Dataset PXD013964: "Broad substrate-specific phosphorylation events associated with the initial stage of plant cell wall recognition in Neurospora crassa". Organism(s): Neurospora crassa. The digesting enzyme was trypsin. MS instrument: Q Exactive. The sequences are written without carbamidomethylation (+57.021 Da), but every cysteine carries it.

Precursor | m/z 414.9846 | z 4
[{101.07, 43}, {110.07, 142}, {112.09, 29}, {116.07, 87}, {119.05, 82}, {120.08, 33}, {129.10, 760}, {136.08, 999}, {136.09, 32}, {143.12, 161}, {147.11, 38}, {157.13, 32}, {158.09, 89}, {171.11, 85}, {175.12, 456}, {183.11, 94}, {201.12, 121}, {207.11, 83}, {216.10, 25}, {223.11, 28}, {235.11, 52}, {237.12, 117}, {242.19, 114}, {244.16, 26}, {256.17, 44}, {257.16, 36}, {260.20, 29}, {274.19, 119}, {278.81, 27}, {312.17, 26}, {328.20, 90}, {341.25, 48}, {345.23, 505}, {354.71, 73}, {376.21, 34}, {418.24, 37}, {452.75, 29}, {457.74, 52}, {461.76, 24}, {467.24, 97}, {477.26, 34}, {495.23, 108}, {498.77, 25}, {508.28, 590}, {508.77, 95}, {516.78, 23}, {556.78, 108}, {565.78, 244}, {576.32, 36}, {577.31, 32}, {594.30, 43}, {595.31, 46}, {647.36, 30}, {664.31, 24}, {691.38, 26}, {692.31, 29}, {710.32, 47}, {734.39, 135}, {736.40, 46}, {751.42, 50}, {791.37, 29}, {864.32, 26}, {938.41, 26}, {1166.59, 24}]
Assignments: 136.08 -> Imm-Y; 508.28 -> y4; 345.23 -> y3; 175.12 -> y1; 143.12 -> int(AV-CO); 110.07 -> Imm-H; 274.19 -> y2; 242.19 -> b2; 328.20 -> y3-NH3; 158.09 -> y1-NH3; 171.11 -> int(AV); 207.11 -> int(YA-CO); 235.11 -> int(YA); 341.25 -> b3; 736.40 -> b8; 101.07 -> Imm-Q; 418.24 -> b9²⁺; 257.16 -> y2-NH3; 112.09 -> Imm-R-NH3; 452.75 -> b10-H2O²⁺; 216.10 -> int(SQ); 461.76 -> b10²⁺; 516.78 -> b11-H2O²⁺
Peptide call: LKVSGGGHVSQVYAVR
Estimated probability: 98%
PTMs: none
Formula: C73H121N23O21
Theoretical neutral mass: 1655.9107 Da
Intensity explained: 56%
Protein's organism: Neurospora crassa
Order not shown by the fragments: L1-K2, S4-H8, Q11-V12